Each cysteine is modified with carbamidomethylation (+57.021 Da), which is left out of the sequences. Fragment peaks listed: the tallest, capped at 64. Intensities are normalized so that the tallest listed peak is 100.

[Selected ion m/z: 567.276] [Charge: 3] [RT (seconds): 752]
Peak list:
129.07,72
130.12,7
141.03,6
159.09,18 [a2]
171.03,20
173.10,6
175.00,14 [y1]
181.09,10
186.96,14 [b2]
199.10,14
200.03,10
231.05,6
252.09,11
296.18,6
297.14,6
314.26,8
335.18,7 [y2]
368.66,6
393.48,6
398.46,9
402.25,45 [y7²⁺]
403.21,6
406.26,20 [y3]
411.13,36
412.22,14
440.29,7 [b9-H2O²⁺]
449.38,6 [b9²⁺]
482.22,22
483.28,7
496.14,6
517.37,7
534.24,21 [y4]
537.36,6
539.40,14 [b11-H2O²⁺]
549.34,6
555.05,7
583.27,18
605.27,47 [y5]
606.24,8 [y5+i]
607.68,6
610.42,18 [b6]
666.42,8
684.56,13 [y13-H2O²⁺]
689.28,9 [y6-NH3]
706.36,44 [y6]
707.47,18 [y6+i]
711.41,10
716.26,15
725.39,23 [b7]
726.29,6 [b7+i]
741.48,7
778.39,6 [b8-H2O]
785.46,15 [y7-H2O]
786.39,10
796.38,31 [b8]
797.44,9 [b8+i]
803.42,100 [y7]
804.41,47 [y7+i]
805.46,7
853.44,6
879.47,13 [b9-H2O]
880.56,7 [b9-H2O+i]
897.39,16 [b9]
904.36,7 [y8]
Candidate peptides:
1) DAKPPTDATPTAQACR, probability 99%
PTMs: only the fixed ones | Formula: C69H114N22O26S | Theoretical neutral mass: 1698.7995 Da | Intensity explained: 60% | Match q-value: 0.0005

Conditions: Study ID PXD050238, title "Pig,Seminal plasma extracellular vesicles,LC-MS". Taxonomy: Sus scrofa domesticus. Experimental condition: strain: Yorkshire; material: seminal plasma extracellular vesicles; extract: ultracentrifugation-isolated vesicles, urea lysis, FASP trypsin digest. Enzyme: trypsin. Recorded with HCD fragmentation (instrument: Orbitrap Fusion). Fragments were measured at unit resolution, so match them within 0.5 m/z.